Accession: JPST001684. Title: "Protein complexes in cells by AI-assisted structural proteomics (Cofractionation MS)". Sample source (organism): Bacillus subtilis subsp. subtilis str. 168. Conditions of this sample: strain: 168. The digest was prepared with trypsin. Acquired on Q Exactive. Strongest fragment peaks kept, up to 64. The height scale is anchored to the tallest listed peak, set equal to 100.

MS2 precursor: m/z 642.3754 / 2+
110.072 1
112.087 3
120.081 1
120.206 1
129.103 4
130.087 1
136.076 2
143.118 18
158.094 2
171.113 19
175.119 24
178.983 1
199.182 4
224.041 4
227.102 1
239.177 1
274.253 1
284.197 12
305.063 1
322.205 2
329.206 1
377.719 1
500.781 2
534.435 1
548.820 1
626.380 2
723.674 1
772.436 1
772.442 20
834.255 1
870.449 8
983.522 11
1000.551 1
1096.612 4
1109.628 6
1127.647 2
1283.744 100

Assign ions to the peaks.
175.12 (y1) | 322.21 (y5^2+) | 772.44 (y6) | 1000.55 (y8) | 500.78 (y8^2+) | 171.11 (b2) | 284.20 (b3) | 1109.63 (b10) | 158.09 (y1-NH3) | 377.72 (y6-H2O^2+) | 870.45 (y7-NH3) | 983.52 (y8-NH3) | 1096.61 (y9-NH3) | 143.12 (a2) | 1283.74 (precursor) | 112.09 (imm. R-NH3)

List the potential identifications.
AVILDEQAIRR
Probability correct: 0.99
Lower-ranked matches: none found